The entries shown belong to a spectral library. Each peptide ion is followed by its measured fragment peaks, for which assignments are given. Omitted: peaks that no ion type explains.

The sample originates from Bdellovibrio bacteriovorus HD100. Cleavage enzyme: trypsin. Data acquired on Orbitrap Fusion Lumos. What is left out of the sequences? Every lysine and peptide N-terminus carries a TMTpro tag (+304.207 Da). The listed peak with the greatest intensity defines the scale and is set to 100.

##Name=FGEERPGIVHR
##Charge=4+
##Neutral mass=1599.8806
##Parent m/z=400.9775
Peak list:
(110.071 18) = immonium H;
(120.081 84) = immonium F;
(156.592 11) = y2(2+);
(175.119 50) = y1;
(206.127 9) = y3(2+);
(237.135 7) = VH internal;
(294.168 9) = y2-H2O;
(295.151 14) = y2-NH3;
(305.214 96) = whole tag;
(312.178 77) = y2;
(339.706 10) = y6(2+);
(394.219 6) = y3-NH3;
(411.246 56) = y3;
(417.757 16) = y7(2+);
(424.288 18) = a1;
(440.226 9) = ERPG internal;
(452.283 35) = b1;
(462.249 24) = b5(2+);
(473.272 8) = y8-H2O(2+);
(482.277 68) = y8(2+);
(509.304 26) = b2;
(539.286 100) = b7(2+);
(546.798 27) = y9(2+);
(575.309 94) = y10(2+);
(595.827 24) = b8(2+);
(638.347 13) = b3;
(678.404 43) = y6
$$$$
Match confidence: very strong, 99%

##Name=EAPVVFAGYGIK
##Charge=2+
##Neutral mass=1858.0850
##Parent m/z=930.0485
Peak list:
(305.214 12) = whole tag;
(406.262 12) = a1;
(434.256 100) = b1;
(451.319 68) = y1;
(477.297 14) = a2;
(505.293 85) = b2;
(514.302 5) = PVVFA internal;
(564.402 13) = y2;
(602.346 10) = b3;
(621.424 48) = y3;
(673.417 19) = a4;
(701.414 47) = b4;
(772.489 11) = a5;
(784.489 15) = y4;
(800.481 58) = b5;
(841.509 60) = y5;
(912.544 41) = y6;
(919.553 8) = a6;
(921.041 6) = p-H2O(2+);
(947.551 35) = b6;
(1018.585 25) = b7;
(1059.612 52) = y7;
(1075.614 19) = b8;
(1158.681 21) = y8;
(1210.683 7) = a9;
(1238.675 15) = b9;
(1295.697 13) = b10;
(1354.805 33) = y10;
(1408.777 17) = b11;
(1425.842 13) = y11
$$$$
Match confidence: very strong, 99%

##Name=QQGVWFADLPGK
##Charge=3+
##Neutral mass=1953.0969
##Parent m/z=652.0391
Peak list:
(303.200 19) = y3(2+);
(305.215 22) = whole tag;
(334.138 11) = FAD internal;
(433.270 12) = b1;
(451.319 62) = y1;
(508.340 35) = y2;
(605.393 100) = y3;
(618.351 33) = b3;
(689.423 12) = a4;
(717.419 80) = b4;
(903.499 19) = b5
$$$$
Match confidence: very strong, 99%

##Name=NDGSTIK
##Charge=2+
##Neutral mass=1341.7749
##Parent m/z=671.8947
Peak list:
(305.215 32) = whole tag;
(419.257 30) = b1;
(451.320 100) = y1;
(534.284 77) = b2;
(564.404 27) = y2;
(591.304 15) = b3;
(662.890 24) = p-H2O(2+);
(663.381 24) = p-NH3(2+);
(665.452 26) = y3;
(678.337 31) = b4;
(751.390 8) = a5;
(752.481 14) = y4;
(761.373 17) = b5-H2O;
(779.385 50) = b5;
(809.504 81) = y5;
(864.473 16) = a6;
(874.458 14) = b6-H2O;
(892.469 56) = b6;
(924.529 27) = y6
$$$$
Match confidence: very strong, 99%

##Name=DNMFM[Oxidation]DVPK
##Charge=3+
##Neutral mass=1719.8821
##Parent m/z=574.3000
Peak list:
(120.081 17) = immonium F;
(263.069 14) = M[Oxidation]D internal;
(274.689 14) = y2(2+);
(305.213 7) = whole tag;
(410.137 7) = FM[Oxidation]D internal;
(451.319 33) = y1;
(534.282 26) = b2;
(548.371 100) = y2;
(637.328 14) = a3;
(665.323 59) = b3;
(784.397 13) = a4;
(812.389 32) = b4;
(1074.457 9) = b6
$$$$
Match confidence: very strong, 99%